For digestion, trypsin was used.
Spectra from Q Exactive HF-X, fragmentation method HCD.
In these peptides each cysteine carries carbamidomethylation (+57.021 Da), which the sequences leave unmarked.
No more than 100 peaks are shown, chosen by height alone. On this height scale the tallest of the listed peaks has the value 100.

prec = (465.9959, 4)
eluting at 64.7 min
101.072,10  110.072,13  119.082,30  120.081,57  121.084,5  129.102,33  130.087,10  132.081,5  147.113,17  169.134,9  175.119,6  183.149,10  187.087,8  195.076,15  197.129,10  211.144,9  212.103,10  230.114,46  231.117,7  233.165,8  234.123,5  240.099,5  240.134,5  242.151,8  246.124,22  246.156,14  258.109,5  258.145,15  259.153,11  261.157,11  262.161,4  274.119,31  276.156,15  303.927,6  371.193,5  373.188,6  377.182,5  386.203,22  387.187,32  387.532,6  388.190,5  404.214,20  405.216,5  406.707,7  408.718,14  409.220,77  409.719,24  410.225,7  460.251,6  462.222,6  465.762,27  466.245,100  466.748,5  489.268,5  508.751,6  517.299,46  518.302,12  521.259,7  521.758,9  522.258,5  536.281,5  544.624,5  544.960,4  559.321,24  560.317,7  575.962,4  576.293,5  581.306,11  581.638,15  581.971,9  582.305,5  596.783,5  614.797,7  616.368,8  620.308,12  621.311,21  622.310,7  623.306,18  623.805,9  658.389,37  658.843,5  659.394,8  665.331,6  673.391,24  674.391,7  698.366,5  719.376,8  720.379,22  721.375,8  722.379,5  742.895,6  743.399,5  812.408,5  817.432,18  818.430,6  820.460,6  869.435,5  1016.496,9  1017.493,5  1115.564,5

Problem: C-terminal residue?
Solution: Residue: lysine (K).

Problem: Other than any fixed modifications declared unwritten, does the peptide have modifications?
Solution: No.

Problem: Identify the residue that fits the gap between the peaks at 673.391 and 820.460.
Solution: Observed 147.069, residue mass 147.068, matched to phenylalanine (F).

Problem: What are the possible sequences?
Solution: TQFGDKIHNFGVIQEK
Estimated confidence: 0.99
Also possible: none

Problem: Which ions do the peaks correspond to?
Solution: y1 at 147.113 | y2 at 276.156 | y3 at 404.214 | y4 at 517.299 | y4^2 at 259.153 | y5 at 616.368 | y6 at 673.391 | y7 at 820.460 | y9^2 at 536.281 | y13^2 at 742.895 | y14^3 at 544.624 | y14^4 at 408.718 | b2 at 230.114 | b3 at 377.182 | b9^2 at 521.259 | b11^2 at 623.306 | y1-H2O at 129.102 | y1-NH3 at 130.087 | y2-H2O at 258.145 | y3-H2O at 386.203 | y3-NH3 at 387.187 | b2-H2O at 212.103 | b11-NH3^2 at 614.797 | b13-H2O^2 at 720.379 | internal-IQE at 371.193 | immonium Q at 101.072 | immonium H at 110.072 | immonium F at 120.081 | immonium F isotope at 121.084 | b2 isotope at 231.117 | y3-NH3 isotope at 388.190 | y3 isotope at 405.216 | y4 isotope at 518.302 | b9^2 isotope at 521.758 | b9^2 2nd isotope at 522.258 | y14^3 isotope at 544.960 | b11^2 isotope at 623.805 | y6 isotope at 674.391 | y13^2 isotope at 743.399
Likely interfering peptide: LPVMLDGGK [z=2] - b2 at 211.144 | y3 at 261.157 | y5 at 489.268 | y6 at 620.308 | y7 at 719.376